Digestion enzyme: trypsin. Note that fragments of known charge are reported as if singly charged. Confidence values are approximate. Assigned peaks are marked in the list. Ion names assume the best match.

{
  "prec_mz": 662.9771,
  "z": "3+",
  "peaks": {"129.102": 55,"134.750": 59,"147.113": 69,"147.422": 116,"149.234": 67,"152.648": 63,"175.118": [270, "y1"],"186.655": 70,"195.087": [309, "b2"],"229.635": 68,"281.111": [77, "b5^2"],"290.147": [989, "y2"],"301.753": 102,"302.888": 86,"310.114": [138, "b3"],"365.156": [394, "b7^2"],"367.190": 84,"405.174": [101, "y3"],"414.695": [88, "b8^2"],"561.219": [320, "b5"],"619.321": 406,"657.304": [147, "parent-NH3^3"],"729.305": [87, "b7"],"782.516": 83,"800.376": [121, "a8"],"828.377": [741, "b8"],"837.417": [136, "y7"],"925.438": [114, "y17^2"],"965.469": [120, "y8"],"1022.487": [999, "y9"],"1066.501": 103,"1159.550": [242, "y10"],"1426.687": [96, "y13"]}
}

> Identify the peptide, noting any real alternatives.
HGDHNPAVHGQTFLAN(deam)DR - firm

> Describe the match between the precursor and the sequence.
The theoretical value, m/z 662.9770, yields a relative error of +0.1 ppm.

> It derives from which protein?
Moesin/ezrin/radixin homolog 1 (LOC113501302, A0A7E5WBV4, Trichoplusia ni), residues 152 to 169; number of other genes with the same peptide: 1.

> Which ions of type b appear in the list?
b2, b3, b5, b7 and b8.